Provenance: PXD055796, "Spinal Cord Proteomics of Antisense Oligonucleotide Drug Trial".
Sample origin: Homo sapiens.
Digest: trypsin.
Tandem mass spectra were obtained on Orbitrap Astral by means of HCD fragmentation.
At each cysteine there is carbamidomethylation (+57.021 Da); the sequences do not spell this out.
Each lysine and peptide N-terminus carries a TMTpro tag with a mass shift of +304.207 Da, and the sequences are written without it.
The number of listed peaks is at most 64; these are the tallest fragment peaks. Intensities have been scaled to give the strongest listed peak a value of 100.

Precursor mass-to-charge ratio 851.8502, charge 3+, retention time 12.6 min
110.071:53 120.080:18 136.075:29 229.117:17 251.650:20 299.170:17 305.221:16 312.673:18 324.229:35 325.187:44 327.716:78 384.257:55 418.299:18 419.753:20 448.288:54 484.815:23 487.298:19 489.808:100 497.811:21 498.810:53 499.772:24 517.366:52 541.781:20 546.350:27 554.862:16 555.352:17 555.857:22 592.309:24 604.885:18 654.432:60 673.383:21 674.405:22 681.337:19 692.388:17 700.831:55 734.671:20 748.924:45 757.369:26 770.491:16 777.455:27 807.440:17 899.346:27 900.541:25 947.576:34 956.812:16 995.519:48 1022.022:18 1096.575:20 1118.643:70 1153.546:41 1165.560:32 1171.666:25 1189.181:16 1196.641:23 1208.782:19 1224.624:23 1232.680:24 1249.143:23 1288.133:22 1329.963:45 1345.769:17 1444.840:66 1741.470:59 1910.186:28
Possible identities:
#1 LVHLQTLVLNGNPLLHAQLR, 0.99
Mods: only the fixed ones | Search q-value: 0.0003 | Protein match: Protein flightless-1 homolog (FLII, Q13045) | Location: 173-192
Fragment assignments: 487.298 y4+, 947.576 y8+, 1118.643 y10+, 1232.680 y11+, 1345.769 y12+, 673.383 y12++, 1444.840 y13+, 418.299 b1+, 517.366 b2+, 654.432 b3+, 327.716 b3++, 384.257 b4++, 448.288 b5++, 498.810 b6++, 555.352 b7++, 604.885 b8++, 489.808 b6-H2O++, 546.350 b7-H2O++, 900.541 b14-NH3++, 324.229 internal PLL, 325.187 internal NPL, 110.071 imm(H), 555.857 b7++ isotope